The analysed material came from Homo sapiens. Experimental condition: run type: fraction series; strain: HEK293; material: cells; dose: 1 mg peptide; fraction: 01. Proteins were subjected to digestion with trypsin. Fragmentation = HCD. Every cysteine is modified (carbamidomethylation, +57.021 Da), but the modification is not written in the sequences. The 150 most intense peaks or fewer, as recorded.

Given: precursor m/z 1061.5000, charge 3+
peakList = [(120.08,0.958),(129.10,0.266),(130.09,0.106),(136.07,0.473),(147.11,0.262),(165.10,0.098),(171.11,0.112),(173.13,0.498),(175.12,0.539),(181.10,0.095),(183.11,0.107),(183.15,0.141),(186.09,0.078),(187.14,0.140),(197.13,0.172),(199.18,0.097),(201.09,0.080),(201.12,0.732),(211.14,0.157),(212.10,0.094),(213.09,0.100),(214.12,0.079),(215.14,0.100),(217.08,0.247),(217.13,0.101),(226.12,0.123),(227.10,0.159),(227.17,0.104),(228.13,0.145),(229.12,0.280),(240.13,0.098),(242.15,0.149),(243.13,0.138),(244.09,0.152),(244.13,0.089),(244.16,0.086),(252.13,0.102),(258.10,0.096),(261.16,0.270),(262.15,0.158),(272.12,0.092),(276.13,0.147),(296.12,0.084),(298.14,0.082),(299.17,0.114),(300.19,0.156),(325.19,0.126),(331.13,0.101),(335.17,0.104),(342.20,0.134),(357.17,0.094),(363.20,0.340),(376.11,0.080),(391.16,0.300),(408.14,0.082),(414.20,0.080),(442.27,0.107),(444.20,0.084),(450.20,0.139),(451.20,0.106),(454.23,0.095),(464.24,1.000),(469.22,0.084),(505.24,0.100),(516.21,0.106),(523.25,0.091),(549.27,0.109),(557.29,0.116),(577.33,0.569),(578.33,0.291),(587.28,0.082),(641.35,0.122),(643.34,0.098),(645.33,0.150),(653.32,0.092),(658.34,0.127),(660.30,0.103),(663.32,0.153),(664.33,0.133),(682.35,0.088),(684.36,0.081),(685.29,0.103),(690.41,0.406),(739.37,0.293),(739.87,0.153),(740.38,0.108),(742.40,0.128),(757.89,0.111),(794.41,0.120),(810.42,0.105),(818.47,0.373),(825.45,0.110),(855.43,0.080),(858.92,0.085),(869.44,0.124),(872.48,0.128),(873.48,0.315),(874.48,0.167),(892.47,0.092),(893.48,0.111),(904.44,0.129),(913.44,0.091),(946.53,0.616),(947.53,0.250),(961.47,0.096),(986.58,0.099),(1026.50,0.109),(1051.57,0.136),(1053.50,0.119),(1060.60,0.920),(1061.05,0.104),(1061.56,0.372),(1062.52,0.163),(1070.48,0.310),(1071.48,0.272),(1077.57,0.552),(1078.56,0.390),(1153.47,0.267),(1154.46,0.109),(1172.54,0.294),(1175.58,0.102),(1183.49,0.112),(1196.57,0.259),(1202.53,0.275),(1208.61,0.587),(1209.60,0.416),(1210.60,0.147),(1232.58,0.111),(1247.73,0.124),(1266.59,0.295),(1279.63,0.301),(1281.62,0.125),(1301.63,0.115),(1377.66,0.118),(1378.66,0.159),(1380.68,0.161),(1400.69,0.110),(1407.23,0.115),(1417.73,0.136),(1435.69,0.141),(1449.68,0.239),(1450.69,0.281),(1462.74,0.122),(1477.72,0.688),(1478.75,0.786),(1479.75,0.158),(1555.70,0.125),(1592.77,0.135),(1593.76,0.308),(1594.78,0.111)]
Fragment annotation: 175.12 = y1; 262.15 = y2; 363.20 = y3; 464.24 = y4; 577.33 = y5; 690.41 = y6; 818.47 = y7; 946.53 = y8; 1077.57 = y9; 1208.61 = y10; 1279.63 = y11; 1380.68 = y12; 1477.72 = y13; 739.37 = y13++; 1592.77 = y14; 201.12 = b2; 300.19 = b3; 663.32 = b6; 183.11 = b2-H2O; 645.33 = b6-H2O; 1183.49 = b10-H2O; 173.13 = a2; 187.14 = int LT-CO; 197.13 = int LT-H2O; 199.18 = int LL-CO; 213.09 = int DP; 215.14 = int LT; 217.08 = int SE; 227.17 = int LL; 242.15 = int QL; 244.09 = int QD; 261.16 = int IF; 276.13 = int FQ; 376.11 = int DEM; 391.16 = int FQD; 120.08 = immonium F; 136.07 = immonium Y; 578.33 = y5 isotope; 739.87 = y13++ isotope; 740.38 = y13++ 2nd isotope; 1078.56 = y9 isotope; 1593.76 = y14 isotope; 1594.78 = y14 2nd isotope
Proposed peptide: TVVSEFYDEMIFQDPTAMMQQLLTTSR with an M+1 precursor (0.90)
Calculated mass: 3180.4818 Da; Matched intensity: 45%; Bond coverage: 17 of 26; Protein: YEATS domain-containing protein 4 (YEATS4, O95619); Position in protein: 133-159; Protein's organism: Homo sapiens; Precursor neutral mass: 3181.478 Da (M+1 peak); Stretches of unproven order: T1-V2, S4-F6, Y7-Q13